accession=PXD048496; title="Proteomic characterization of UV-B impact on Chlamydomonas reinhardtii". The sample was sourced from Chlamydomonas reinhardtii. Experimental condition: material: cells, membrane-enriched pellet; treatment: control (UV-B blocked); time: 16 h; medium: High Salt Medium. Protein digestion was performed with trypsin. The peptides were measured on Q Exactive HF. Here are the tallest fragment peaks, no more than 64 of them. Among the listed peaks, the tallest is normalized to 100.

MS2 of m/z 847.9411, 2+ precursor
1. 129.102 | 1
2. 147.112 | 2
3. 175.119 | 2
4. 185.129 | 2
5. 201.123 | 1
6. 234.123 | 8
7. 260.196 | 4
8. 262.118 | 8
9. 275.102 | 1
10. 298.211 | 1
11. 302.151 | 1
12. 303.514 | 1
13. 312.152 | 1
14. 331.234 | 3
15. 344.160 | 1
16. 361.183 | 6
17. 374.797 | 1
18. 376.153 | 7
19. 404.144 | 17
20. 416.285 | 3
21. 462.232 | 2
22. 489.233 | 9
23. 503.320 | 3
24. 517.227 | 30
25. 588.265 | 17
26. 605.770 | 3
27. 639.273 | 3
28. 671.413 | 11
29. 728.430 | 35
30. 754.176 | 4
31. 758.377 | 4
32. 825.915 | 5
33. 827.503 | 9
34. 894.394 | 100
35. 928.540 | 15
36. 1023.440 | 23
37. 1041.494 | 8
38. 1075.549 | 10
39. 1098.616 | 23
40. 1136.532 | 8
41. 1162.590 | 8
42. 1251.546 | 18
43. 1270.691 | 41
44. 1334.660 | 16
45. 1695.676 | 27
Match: NFVTASM[Oxidation]TVGPASGVLK, near certain
Modified residues: oxidation on M7 | Elemental formula: C74H123N19O24S | Calculated mass: 1693.8709 Da | Error: -1.9 ppm | Matched intensity: 34% | Backbone bonds with an ion: 11 of 16 | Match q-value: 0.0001 | Protein: PsbP C-terminal domain-containing protein (CHLRE_07g328200v5, A8IHH9) | Residues: 153-169 | Observed mass: 1693.868 Da | Order taken from the database: N1-F2, A5-M7, P11-A12, G14-V15
Matched peaks:
1270.691 → y14-CH4SO
728.430 → y8
1098.616 → y12-CH4SO
928.540 → y10
671.413 → y7
827.503 → y9
234.123 → a2
262.118 → b2
361.183 → b3
260.196 → y2
416.285 → y4
503.320 → y5
462.232 → b4
147.112 → y1
129.102 → y1-H2O
344.160 → b3-NH3